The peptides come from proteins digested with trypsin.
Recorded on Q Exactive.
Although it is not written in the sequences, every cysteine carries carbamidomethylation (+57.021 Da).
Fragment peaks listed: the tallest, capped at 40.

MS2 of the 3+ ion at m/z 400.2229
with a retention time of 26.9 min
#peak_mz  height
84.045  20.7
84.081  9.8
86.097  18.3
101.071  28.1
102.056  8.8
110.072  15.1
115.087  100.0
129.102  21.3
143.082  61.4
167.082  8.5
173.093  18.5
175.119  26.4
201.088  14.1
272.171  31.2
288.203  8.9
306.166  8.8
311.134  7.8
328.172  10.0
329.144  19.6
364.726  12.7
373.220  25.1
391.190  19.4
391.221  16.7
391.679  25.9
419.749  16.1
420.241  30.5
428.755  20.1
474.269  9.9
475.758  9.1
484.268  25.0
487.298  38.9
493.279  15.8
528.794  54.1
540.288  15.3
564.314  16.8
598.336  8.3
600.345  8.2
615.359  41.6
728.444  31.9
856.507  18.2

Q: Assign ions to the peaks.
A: 175.12 (y1), 272.17 (y2), 487.30 (y4), 615.36 (y5), 728.44 (y6), 364.73 (y6^2), 856.51 (y7), 428.76 (y7^2), 493.28 (y8^2), 528.79 (y9^2), 564.31 (y10^2), 143.08 (b2), 598.34 (y5-NH3), 419.75 (y7-H2O^2), 420.24 (y7-NH3^2), 484.27 (y8-H2O^2), 115.09 (a2), 173.09 (int. AE-CO), 201.09 (int. AE), 311.13 (int. AEQ-H2O), 329.14 (int. AEQ), 84.05 (Imm-E-H2O), 84.08 (Imm-K-NH3), 86.10 (Imm-L/I), 101.07 (Imm-Q), 102.06 (Imm-E)

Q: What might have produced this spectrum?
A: AAAEQLQSKPR [very strong]

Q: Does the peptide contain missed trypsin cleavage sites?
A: No.

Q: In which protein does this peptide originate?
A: Probable outer membrane protein (PA4974, Q9HUJ1), residues 469 to 479.

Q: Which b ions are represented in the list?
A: b2.